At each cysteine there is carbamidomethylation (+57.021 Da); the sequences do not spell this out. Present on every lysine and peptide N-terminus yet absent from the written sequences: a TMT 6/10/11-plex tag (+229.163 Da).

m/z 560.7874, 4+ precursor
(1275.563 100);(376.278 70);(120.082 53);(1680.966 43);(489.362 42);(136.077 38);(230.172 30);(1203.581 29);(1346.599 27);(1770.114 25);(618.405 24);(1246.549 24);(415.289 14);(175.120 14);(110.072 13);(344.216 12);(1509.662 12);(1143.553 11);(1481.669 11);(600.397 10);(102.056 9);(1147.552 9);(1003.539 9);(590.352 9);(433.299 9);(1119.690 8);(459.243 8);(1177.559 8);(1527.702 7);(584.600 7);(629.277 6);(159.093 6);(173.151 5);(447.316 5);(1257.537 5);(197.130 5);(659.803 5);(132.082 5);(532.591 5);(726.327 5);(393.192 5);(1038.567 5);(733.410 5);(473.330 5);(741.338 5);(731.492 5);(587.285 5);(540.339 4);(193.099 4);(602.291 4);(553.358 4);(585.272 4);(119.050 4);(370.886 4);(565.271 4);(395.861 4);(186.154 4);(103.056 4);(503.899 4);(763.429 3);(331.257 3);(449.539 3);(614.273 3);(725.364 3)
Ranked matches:
1. GGVFSNSMIDAYIELK + a calcium ion in place of two protons (+37.947 Da) (site open) (0.90)
Protein match: Glutamine synthetase (glnA1, Q0K990); Protein positions: 434-449; Observed mass: 2239.120 Da
Ions assigned:
1275.563,b10
376.278,y1
120.082,imm F
489.362,y2
136.077,imm Y
230.172,cleaved tag
1346.599,b11
618.405,y3
415.289,a3
344.216,b2
1509.662,b12
1481.669,a12
600.397,y3-H2O
102.056,imm E
590.352,b4
731.492,y4
725.364,y10++

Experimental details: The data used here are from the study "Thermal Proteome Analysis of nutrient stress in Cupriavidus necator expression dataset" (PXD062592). Origin (species): Cupriavidus necator H16. The sample: strain: H16; material: cells. The proteins underwent trypsin digestion. Instrument used: Q Exactive. Processing: isotope clusters collapsed and converted to charge 1; other peaks left as measured.